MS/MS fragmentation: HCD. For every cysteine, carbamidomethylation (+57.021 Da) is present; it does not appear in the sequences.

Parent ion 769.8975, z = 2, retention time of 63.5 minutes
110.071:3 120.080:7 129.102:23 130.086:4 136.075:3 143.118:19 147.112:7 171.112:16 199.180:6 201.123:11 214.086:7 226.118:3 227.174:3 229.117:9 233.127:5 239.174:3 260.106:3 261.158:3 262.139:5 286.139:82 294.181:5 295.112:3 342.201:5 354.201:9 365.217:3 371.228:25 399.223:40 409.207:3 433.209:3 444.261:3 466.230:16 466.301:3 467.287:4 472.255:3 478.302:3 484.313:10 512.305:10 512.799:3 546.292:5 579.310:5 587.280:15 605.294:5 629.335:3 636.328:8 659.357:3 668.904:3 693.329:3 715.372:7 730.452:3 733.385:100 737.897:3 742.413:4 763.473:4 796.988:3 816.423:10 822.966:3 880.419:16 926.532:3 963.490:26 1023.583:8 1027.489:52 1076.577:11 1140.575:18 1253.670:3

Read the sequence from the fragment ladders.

The neutral mass calculated from the precursor m/z 769.8975 and charge 2+ is 1537.780 Da.

The y ions, taken from the C-terminus, build up from water plus a proton (19.018):
y1 147.112: +128.094 = K
y2 262.139: +115.027 = D
y3 409.207: +147.068 = F
y4 466.230: +57.023 = G
y5 579.310: +113.080 = L/I
y6 636.328: +57.018 = G
y7 733.385: +97.057 = P
y8 880.419: +147.034 = M(+15.99)
y9 1027.489: +147.070 = F
y10 1140.575: +113.086 = L/I
Spacing between the final y ion and MH+: 398.21 = a gap, left open

The b-ion series, read from the N-terminus, with a start of 1.007 (one proton):
b2 171.112: +170.105 = a gap that fits A + V, or G + L/I (order open)
b3 286.139: +115.027 = D
b4 399.223: +113.084 = L/I
b5 512.305: +113.082 = L/I

What the steps support is (170.105 Da)DLLFM[Oxidation]PGLGFDK; they leave the rest open. Any L could be I.

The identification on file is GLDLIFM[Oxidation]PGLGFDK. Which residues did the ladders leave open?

GL accounts for the 170.105 gap (calc. 170.106).
Whole peptide: calculated 1537.785 Da, measured 1537.780.

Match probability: 99%
Matched peaks: imm. F 120.080, y1-H2O 129.102, y1-NH3 130.086, a2 143.118, y1 147.112, b2 171.112, internal LI-CO 199.180, internal LD-CO 201.123, internal LI 227.174, internal LD 229.117, internal IF 261.158, y2 262.139, b3 286.139, internal FM[Oxidation] 295.112, internal LDL 342.201, a4 371.228, b4 399.223, y3 409.207, internal LGFD 433.209, y4 466.230, internal PGLGF 472.255, a5 484.313, b5 512.305, y5 579.310, internal PGLGFD 587.280, y6 636.328, y7-H2O 715.372, y7 733.385, p-CH4SO++ 737.897, b7-CH4SO 742.413, y8-CH4SO 816.423, y8 880.419, y9-CH4SO 963.490, y9 1027.489, y10-CH4SO 1076.577, y10 1140.575